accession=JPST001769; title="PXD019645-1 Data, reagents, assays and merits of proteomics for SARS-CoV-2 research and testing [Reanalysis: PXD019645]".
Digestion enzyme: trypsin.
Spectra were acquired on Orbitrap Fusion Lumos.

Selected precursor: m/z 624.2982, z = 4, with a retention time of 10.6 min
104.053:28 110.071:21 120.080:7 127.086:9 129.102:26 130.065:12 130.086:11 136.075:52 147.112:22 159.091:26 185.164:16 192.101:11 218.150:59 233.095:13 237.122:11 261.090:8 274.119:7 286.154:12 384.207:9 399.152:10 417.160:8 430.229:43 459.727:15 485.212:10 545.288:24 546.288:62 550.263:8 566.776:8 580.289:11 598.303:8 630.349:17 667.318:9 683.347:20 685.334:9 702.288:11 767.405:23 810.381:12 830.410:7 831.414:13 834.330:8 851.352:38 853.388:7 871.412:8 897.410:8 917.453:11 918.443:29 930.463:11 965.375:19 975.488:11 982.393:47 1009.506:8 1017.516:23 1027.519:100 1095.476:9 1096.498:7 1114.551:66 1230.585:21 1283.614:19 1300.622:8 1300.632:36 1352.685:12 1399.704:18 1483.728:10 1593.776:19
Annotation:
147.11 y1
218.15 y2
430.23 y4
630.35 y6
767.41 y7
384.21 y7++
930.46 y8
1027.52 y9
1114.55 y10
1300.63 y11
1399.70 y12
851.35 b8
982.39 b9
1095.48 b10
129.10 y1-H2O
130.09 y1-NH3
1009.51 y9-H2O
1283.61 y11-NH3
834.33 b8-NH3
965.38 b9-NH3
237.12 a2
274.12 internal WS
286.15 internal VW
485.21 internal SPYH
104.05 imm(M)
110.07 imm(H)
136.08 imm(Y)
159.09 imm(W)
Putative peptide: YTDKDNGGMLVWSPYHSIPDAK (confident)
Error: +0.1 ppm | Cleavages seen: 12 of 21 | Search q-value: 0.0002 | Neutral mass: 2493.164 Da